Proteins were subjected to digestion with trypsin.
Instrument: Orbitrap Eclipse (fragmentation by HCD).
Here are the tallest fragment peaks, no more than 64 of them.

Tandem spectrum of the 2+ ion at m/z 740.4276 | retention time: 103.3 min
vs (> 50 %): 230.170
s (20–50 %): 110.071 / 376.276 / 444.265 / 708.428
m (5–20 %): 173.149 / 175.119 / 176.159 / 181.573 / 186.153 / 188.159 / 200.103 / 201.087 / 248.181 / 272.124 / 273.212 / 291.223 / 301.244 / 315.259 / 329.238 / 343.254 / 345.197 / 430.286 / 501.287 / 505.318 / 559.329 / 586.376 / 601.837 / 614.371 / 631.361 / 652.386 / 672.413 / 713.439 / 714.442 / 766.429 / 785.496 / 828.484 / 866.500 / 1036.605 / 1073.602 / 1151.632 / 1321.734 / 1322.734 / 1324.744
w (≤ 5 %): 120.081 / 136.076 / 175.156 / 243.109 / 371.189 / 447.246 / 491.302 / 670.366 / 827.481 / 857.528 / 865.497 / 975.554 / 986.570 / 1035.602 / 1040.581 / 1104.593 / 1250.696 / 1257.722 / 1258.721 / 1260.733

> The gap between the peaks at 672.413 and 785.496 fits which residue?
Observed difference: 113.083. Matching residue: leucine or isoleucine (L/I). Residue mass: 113.084.

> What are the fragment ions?
whole tag = 230.17, a1 = 315.26, b1 = 343.25, y1 = 376.28, b2 = 430.29, y2 = 491.30, b3 = 559.33, y4-CH4SO = 631.36, b4 = 672.41, precursor-CH4SO^2 = 708.43, b5 = 785.50, y6-CH4SO = 857.53, y7-CH4SO = 986.57, b8-CH4SO = 1040.58, y8-CH4SO = 1073.60

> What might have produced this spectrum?
(+229.16)-ISELLGM(+15.99)DK(+229.16) (confident, 99%)
Another precursor seems to contribute: (+229.16)-VDGLVNFEK(+229.16)/2 at m/z 739.93, with b2 = 444.27, b3 = 501.29, y2 = 505.32, b4 = 614.37, y3 = 652.39, b5 = 713.44, y4 = 766.43, b6 = 827.48, y5 = 865.50, y7 = 1035.60